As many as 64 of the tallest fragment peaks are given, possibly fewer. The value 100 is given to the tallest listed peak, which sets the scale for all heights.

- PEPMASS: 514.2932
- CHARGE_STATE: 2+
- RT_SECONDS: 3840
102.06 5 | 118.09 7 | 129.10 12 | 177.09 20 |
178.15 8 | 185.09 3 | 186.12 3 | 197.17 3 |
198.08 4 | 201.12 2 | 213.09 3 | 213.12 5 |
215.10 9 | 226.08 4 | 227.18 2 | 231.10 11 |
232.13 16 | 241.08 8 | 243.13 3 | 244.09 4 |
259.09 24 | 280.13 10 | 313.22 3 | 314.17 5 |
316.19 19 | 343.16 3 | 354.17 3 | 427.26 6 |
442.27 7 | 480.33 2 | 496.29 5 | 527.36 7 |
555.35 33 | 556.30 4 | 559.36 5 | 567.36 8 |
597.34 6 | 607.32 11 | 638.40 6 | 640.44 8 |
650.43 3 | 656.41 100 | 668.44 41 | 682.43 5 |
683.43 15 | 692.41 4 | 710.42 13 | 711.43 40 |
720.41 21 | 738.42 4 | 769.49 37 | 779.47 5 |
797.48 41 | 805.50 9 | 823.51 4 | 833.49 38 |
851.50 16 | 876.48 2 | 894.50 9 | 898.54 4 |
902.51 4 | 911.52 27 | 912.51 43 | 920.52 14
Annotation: 102.06 -> a1, 177.09 -> y2, 201.12 -> internal LS, 227.18 -> internal LL, 231.10 -> a2, 241.08 -> b2-H2O, 243.13 -> internal EL, 259.09 -> b2, 354.17 -> b3-H2O, 480.33 -> internal LPRL, 496.29 -> internal ELPR, 559.36 -> y5, 567.36 -> internal PRLLS, 607.32 -> b5-H2O, 638.40 -> y6-H2O, 656.41 -> y6, 710.42 -> a6, 720.41 -> b6-H2O, 738.42 -> b6, 769.49 -> y7, 823.51 -> a7, 833.49 -> b7-H2O, 851.50 -> b7, 898.54 -> y8, 920.52 -> b8-H2O
Interpretation: EELPRLLSA
How sure: 99%
Competing matches: none in contention
Modifications: none
Calculated mass: 1026.5710 Da
Bonds covered: 6 of 8
Neutral mass: 1026.572 Da
Stretches of unproven order: R5-L6, S8-A9
Another precursor seems to contribute: KIAELLENV (2+), giving 118.09 -> y1, 232.13 -> y2, 313.22 -> b3, 442.27 -> b4, 555.35 -> b5, 668.44 -> b6, 797.48 -> b7, 911.52 -> b8

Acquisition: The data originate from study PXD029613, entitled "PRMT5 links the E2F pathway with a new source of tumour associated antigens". The sample was taken from Homo sapiens. Recorded for this sample: strain: HCT116; material: colon cancer cells. Was there a digestion step? No, the peptides were measured without protease treatment. Note that the instrument was Orbitrap Fusion Lumos.